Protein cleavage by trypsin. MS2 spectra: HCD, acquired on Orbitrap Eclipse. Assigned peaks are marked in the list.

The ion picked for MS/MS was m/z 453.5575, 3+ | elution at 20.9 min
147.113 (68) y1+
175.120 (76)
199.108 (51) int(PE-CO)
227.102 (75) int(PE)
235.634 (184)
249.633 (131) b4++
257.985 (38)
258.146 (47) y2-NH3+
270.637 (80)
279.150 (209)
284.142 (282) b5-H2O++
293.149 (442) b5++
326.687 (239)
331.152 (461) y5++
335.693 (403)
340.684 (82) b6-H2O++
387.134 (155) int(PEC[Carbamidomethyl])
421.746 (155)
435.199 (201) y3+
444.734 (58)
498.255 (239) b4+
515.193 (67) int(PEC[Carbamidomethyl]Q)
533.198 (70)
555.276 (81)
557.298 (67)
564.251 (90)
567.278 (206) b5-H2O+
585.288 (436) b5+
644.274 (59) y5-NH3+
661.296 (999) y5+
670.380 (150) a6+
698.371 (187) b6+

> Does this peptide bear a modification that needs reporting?
Yes, record carbamidomethylation on C9.

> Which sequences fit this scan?
FRGHSIPEC[Carbamidomethyl]QK
Probability correct: 99%

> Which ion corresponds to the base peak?
Peak at m/z 661.296, assigned y5+: the last 5 residues (PECQK), charge 1+.

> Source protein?
Citrate synthase (Cs, A0A9J7F5P3), residues 93 to 103.